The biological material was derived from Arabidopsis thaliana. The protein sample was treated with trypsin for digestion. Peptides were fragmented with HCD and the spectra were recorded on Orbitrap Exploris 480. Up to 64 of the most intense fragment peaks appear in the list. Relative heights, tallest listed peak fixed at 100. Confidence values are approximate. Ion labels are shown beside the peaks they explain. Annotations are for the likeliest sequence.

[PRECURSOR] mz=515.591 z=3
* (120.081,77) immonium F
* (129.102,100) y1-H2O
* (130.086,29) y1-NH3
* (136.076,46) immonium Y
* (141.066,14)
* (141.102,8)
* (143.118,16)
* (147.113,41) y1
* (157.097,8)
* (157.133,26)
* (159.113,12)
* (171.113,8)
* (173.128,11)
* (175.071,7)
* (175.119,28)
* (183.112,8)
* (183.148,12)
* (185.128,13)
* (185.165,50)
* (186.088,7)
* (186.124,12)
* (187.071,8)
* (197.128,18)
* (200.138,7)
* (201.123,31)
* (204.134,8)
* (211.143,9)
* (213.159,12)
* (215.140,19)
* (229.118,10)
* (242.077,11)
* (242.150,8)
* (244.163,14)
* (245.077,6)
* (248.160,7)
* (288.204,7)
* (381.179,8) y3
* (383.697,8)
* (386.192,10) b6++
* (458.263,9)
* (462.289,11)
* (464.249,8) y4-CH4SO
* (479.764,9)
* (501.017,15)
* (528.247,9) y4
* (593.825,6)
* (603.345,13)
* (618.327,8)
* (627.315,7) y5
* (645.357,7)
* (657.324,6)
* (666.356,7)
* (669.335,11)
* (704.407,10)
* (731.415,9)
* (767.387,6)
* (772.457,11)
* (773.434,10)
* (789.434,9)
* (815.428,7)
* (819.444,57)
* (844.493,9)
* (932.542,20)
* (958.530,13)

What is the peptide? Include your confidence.
KLDYHNFVFSM(ox)K
Confidence: firm, 99%

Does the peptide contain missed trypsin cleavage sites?
1 missed: after K1.

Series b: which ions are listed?
b6.